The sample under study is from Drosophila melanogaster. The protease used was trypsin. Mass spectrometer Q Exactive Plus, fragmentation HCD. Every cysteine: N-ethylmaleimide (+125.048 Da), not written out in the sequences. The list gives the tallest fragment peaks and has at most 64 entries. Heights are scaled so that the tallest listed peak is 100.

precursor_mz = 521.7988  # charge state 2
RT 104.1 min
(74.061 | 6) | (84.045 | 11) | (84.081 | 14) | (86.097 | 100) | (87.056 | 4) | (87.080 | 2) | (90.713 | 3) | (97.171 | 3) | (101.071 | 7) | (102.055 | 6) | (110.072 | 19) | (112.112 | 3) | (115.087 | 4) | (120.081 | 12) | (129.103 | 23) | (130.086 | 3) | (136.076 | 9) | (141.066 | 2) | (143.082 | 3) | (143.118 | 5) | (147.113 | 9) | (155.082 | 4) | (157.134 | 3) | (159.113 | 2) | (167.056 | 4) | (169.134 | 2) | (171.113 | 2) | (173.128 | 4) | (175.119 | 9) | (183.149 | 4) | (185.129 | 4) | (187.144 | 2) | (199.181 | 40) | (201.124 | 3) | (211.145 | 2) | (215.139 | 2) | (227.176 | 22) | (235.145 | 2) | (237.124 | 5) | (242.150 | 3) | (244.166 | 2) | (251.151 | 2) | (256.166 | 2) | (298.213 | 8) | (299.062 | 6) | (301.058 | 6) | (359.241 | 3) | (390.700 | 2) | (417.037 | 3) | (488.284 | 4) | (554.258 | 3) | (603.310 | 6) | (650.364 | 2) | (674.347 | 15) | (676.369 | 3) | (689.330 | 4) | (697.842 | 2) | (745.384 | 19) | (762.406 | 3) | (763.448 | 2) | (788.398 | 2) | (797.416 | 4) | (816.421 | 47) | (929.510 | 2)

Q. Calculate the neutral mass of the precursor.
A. 1041.583 Da, from (m/z − 1.00728) × 2.

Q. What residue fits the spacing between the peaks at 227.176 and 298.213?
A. A difference of 71.037 is observed; it matches alanine (A), residue mass 71.037.

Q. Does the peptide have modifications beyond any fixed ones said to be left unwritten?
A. No modification to report.

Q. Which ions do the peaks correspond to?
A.
175.119: y(1)
359.241: y(3)
488.284: y(4)
603.310: y(5)
674.347: y(6)
745.384: y(7)
816.421: y(8)
929.510: y(9)
227.176: b(2)
298.213: b(3)
199.181: a(2)
115.087: int AA-CO
143.082: int AA
157.134: int LA-CO
185.129: int LA
256.166: int LAA
84.045: imm. E-H2O
86.097: imm. L/I
102.055: imm. E

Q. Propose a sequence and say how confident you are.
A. LLAAADELAR
Confidence: very strong

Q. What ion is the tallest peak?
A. The peak at m/z 86.097 is assigned to imm. L/I, which represents the immonium ion of leucine or isoleucine.

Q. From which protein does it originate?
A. Trio (trio, Q7KY09), residues 622 to 631; it is shared, with other genes numbering 1.